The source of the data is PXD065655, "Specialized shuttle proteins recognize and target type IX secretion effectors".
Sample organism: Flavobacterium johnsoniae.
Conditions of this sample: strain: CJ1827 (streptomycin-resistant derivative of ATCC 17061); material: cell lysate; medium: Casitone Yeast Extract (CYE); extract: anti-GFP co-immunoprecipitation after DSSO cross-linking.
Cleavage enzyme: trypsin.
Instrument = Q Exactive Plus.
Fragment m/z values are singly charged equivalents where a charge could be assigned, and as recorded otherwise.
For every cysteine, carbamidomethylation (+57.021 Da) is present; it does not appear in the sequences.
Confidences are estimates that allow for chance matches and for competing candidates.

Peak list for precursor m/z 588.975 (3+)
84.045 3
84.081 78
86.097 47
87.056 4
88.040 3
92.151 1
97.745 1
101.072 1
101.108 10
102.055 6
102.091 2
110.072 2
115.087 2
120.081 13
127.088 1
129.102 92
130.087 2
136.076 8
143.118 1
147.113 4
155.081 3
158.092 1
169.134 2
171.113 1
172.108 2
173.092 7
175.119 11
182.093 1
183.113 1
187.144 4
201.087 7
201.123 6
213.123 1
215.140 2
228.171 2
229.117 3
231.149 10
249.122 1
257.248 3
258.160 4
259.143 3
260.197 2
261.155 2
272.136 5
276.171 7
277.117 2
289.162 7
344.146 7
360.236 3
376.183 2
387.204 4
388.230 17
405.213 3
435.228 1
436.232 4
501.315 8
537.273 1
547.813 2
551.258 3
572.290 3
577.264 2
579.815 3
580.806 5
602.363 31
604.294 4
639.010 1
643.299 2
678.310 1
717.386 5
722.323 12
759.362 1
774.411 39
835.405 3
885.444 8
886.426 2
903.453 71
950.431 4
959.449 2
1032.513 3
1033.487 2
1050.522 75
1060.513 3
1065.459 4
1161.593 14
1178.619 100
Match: KTYIVNSNAGIDIDNK
Confidence: 0.90
Mods: none
Theoretical neutral mass: 1763.9054 Da
Share of listed intensity explained: 45%
Cleavages seen: 6 of 15
Neutral mass: 1763.903 Da
Order not shown by the fragments: K1-A9, D12-I13
Fragment ions: K-NH3 immonium = 84.081, L/I immonium = 86.097, N immonium = 87.056, D immonium = 88.040, a1 = 101.108, y1-H2O = 129.102, y1-NH3 = 130.087, Y immonium = 136.076, y1 = 147.113, b2-NH3 = 213.123, y2 = 261.155, int(DID) = 344.146, y3 = 376.183, y5 = 604.294, y6 = 717.386, y7 = 774.411, b8-NH3 = 903.453